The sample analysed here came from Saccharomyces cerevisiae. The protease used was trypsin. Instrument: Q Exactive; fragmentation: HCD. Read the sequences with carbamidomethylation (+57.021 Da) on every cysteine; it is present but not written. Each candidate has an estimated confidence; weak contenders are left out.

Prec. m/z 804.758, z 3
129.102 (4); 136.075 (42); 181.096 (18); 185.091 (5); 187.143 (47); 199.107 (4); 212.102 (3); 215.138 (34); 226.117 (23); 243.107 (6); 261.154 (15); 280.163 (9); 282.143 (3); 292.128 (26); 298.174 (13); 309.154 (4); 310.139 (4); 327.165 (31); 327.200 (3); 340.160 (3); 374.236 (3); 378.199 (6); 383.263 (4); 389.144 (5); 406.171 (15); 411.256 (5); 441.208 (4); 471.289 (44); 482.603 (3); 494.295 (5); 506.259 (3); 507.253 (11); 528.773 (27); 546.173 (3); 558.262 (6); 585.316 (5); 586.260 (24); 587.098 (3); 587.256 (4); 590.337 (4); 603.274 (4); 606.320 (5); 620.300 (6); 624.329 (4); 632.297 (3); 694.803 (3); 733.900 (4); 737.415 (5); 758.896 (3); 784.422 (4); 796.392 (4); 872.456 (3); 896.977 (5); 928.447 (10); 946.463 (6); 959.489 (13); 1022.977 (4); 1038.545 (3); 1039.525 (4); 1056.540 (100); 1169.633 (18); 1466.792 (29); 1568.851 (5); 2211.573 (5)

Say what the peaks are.
y1-H2O 129.102 | Y immonium 136.075 | internal-TP-H2O 181.096 | internal-PS 185.091 | a2 187.143 | internal-TP 199.107 | internal-NP 212.102 | b2 215.138 | internal-PQ 226.117 | internal-QN 243.107 | y2 261.154 | internal-PTV-H2O 280.163 | internal-YQ 292.128 | internal-PTV 298.174 | internal-PQT-H2O 309.154 | internal-PQT 327.165 | internal-QNP 340.160 | y3 374.236 | b3 378.199 | internal-YQN 406.171 | internal-PTVL 411.256 | internal-NPQT 441.208 | y4 471.289 | b4 506.259 | y9++ 528.773 | y10++ 585.316 | internal-PSTYH 586.260 | b5-NH3 603.274 | b5 620.300 | internal-PQTPTV 624.329 | y13++ 733.900 | y14++ 784.422 | y7 872.456 | y16++ 896.977 | b8-H2O 928.447 | b8 946.463 | y8 959.489 | y9 1056.540 | y10 1169.633 | y13 1466.792

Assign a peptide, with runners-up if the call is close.
TLYQNPQTPTVLPSTYHPINK - 99%

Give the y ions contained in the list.
y2, y3, y4, y7, y8, y9, y10, y13, y14 and y16.

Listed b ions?
b2, b3, b4, b5 and b8.